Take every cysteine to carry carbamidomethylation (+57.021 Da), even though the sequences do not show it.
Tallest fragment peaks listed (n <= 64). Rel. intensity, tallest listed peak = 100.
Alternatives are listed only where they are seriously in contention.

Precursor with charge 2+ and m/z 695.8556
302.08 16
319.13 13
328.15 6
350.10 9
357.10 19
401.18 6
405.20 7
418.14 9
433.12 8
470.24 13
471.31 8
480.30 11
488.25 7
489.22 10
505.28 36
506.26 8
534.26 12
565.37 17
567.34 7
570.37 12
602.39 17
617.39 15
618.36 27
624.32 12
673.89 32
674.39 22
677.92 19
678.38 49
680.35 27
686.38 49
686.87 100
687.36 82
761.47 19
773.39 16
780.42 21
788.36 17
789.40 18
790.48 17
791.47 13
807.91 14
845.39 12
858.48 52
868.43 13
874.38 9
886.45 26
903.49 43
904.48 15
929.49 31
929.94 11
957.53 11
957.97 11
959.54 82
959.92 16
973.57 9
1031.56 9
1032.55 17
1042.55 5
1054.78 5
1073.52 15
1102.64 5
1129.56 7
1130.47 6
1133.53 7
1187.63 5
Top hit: GSLTEGEVISVDGK (secure, 99%)
Mods: none | Chemical formula: C58H99N15O24 | Theoretical neutral mass: 1389.6987 Da | Precursor error: -1.5 ppm | Intensity explained: 32% | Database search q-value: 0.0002 | Species: Acidithiobacillus caldus | Observed mass: 1389.697 Da | Order not fixed by the main ion series: G1-L3, G6-E7, G13-K14
Marked peaks:
| m/z | ion |
|---|---|
| 319.13 | y3 |
| 401.18 | y4-NH3 |
| 418.14 | y4 |
| 470.24 | b5-H2O |
| 505.28 | y5 |
| 506.26 | y5 13C |
| 567.34 | y11 2+ |
| 618.36 | y6 |
| 674.39 | b7 |
| 686.87 | precursor-H2O 2+ |
| 773.39 | b8 |
| 868.43 | b9-H2O |
| 886.45 | b9 |
| 903.49 | y9 |
| 904.48 | y9 13C |
| 973.57 | b10 |
| 1032.55 | y10 |
| 1133.53 | y11 |
| 1187.63 | b12 |

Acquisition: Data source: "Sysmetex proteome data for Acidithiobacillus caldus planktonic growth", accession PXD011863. The sample is from Acidithiobacillus caldus. Sample conditions: material: planktonic cells. Cleavage enzyme: trypsin. Instrument for these spectra: LTQ Orbitrap Elite. The fragment scans are low resolution (about ±0.5 m/z).